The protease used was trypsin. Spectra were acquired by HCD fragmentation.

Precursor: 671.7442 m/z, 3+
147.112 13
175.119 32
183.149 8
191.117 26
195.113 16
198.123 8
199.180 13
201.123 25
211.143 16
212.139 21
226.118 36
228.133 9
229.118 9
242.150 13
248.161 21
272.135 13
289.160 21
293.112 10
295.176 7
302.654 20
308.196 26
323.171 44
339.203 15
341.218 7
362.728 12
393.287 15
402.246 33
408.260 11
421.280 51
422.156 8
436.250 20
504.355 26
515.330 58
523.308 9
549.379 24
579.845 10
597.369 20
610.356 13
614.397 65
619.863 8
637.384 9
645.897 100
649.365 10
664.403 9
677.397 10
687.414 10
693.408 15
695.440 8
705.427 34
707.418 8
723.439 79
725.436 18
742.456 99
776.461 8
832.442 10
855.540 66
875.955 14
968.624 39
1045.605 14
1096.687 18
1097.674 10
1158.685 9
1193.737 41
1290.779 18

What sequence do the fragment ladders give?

Precursor m/z 671.7442 at 3+ works out to 2012.211 Da neutral mass.

From a start of water plus a proton (19.018), the y ions read from the C-terminal end:
y1 175.119: +156.101 = R
y2 289.160: +114.041 = N
y3 402.246: +113.086 = L/I
y4 515.330: +113.084 = L/I
y5 614.397: +99.067 = V
y6 742.456: +128.059 = Q
y7 855.540: +113.084 = L/I
y8 968.624: +113.084 = L/I
y9 1096.687: +128.063 = Q
y10 1193.737: +97.050 = P
y11 1290.779: +97.042 = P
Subtracting the last y ion from MH+: 722.44 = residues not identified by this step

b series, N-terminal residue first, counted from a proton (1.007):
b ion 610.356: +609.349 = residues not identified by this step
b ion 723.439: +113.083 = L/I
b ion 1045.605: +322.166 = residues not identified by this step
b ion 1158.685: +113.080 = L/I

From these steps alone: (609.349 Da)LPPQLLQVLLNR. Leu and Ile weigh the same, so both are written L.

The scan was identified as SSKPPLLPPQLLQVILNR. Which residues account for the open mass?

- SSKPPL: calculated 609.349, observed 609.349
Whole peptide: calculated 2012.215 Da, measured 2012.211.

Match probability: 99%
Peak identities: y1 175.119, y2 289.160, y3 402.246, y4 515.330, y5 614.397, y6 742.456, y7 855.540, y8 968.624, y9 1096.687, y10 1193.737, y10(2+) 597.369, y11 1290.779, y11(2+) 645.897, b6 610.356, b7 723.439, b10 1045.605, b10(2+) 523.308, b11 1158.685, b11(2+) 579.845, y2-NH3 272.135, y6-NH3 725.436, y11-NH3(2+) 637.384, b7-H2O 705.427, a7 695.440, internal PL-CO 183.149, internal PP 195.113, internal PQ-CO 198.123, internal PL 211.143, internal PQ 226.118, internal QV 228.133, internal QL 242.150, internal PPL 308.196, internal PPQ 323.171, internal PQL 339.203, internal LQV 341.218, internal PPLL 421.280, internal PPQLLQ 677.397